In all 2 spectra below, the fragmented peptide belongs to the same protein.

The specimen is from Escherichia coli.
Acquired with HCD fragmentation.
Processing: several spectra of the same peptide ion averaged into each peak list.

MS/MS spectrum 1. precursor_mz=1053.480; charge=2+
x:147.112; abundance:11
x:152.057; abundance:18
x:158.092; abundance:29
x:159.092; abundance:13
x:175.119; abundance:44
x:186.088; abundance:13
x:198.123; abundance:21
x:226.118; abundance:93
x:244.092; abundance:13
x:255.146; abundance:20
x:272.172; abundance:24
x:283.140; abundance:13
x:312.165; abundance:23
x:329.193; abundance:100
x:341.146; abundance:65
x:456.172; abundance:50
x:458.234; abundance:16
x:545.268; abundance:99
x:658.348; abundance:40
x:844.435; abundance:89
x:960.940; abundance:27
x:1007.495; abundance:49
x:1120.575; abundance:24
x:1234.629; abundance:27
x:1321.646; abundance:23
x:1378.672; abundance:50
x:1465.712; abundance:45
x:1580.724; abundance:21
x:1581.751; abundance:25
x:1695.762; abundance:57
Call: NAPQDDSGSNLYWISEGPR
Certainty: 0.99
Other candidates: none
Fragment annotation: y3+ (329.19), y5+ (545.27), int. PQ (226.12), y7+ (844.44), int. PQD (341.15), y15+ (1695.76), y12+ (1378.67), int. PQDD (456.17), y8+ (1007.50), y13+ (1465.71), y1+ (175.12), y6+ (658.35), a2+ (158.09), y17++ (960.94), y10+ (1234.63), y14+ 13C (1581.75), y9+ (1120.58), y2+ (272.17), y3-NH3+ (312.17), y11+ (1321.65), int. PQ-CO (198.12), y14+ (1580.72), a3+ (255.15), y4+ (458.23), b3+ (283.14), int. QD (244.09), imm. W (159.09), b2+ (186.09)

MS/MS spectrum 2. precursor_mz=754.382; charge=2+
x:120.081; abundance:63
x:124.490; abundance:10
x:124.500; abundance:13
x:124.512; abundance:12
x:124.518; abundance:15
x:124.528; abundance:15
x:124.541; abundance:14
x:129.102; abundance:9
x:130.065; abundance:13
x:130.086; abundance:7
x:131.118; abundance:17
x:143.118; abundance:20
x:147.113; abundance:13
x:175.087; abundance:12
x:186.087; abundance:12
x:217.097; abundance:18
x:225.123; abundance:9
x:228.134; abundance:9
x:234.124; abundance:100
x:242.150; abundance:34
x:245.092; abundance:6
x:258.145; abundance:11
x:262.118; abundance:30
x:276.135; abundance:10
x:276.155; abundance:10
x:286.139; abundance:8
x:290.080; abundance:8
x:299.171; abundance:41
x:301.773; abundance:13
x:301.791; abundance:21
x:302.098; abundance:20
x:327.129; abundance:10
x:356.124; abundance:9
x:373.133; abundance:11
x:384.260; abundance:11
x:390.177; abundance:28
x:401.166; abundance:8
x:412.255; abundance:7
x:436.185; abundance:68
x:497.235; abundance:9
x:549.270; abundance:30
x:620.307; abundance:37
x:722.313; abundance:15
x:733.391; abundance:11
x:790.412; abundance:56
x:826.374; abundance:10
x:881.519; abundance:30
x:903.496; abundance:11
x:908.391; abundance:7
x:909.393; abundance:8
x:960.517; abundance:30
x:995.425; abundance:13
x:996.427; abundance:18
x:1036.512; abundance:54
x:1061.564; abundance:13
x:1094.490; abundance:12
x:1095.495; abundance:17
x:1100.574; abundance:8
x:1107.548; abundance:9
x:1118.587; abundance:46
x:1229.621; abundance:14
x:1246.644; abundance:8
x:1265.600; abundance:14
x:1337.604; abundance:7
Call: NFQGTGLGLAIC(+57.02)EK
Certainty: 0.99
Other candidates: none
Fragment annotation: a2+ (234.12), y3+ (436.19), imm. F (120.08), y7+ (790.41), y11+ (1118.59), y5+ (620.31), int. GLA (242.15), b2+ (262.12), y4+ (549.27), y9+ (960.52), b3+ (390.18), y12-NH3+ (1229.62), y10+ (1061.56), y1+ (147.11), int. QG (186.09), y6+ (733.39), y8+ (903.50), y2-H2O+ (258.15), y2+ (276.16), int. FQ (276.14), int. GLG (228.13), y1-H2O+ (129.10), y12+ (1246.64), y11-H2O+ (1100.57), int. C(+57.02)E (290.08), y1-NH3+ (130.09), b2-NH3+ (245.09)

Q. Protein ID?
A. Sensor histidine kinase RcsC (rcsC, P0DMC5).

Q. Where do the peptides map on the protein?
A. NAPQDDSGSNLYWISEGPR (183-201), NFQGTGLGLAICEK (650-663).

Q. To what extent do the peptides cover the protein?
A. Of the 949 residues in the protein, the peptides cover 33, or 3%.